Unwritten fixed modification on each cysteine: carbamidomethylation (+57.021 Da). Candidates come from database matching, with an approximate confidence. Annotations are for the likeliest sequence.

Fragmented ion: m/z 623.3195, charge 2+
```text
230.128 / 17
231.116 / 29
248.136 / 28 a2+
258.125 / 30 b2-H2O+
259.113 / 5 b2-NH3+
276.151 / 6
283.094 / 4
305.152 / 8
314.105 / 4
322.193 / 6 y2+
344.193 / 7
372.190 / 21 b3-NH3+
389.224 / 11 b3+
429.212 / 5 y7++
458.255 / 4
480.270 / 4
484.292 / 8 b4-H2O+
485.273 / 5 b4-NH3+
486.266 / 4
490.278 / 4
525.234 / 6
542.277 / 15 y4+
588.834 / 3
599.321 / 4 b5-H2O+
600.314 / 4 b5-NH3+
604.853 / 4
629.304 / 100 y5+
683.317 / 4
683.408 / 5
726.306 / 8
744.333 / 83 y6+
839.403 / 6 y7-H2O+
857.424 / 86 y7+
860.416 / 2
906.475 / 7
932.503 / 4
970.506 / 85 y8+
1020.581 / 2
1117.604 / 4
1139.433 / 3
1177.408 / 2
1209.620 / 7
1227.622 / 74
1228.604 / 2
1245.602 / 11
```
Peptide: QFLLDSGYFR (99%)
PTMs: none
Monoisotopic mass: 1244.6190 Da
Explained intensity: 68%
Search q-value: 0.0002
From protein: Mitochondrial 2-oxoglutarate/malate carrier protein (slc25a11.S, Q6INH3)
Position in protein: 198-207
Protein's organism: Xenopus laevis
Neutral mass: 1244.624 Da
Stretches of unproven order: Q1-F2, G7-Y8, F9-R10

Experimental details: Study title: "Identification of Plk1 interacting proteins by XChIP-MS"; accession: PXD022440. Sampled organism(s): Xenopus laevis. Recorded for this sample: material: chromatin immunoprecipitate from sperm nuclei replicated in egg extract; extract: formaldehyde cross-linked chromatin immunoprecipitation, in-gel tryptic digest. Proteolysis: trypsin. For these measurements the instrument was TripleTOF 4600.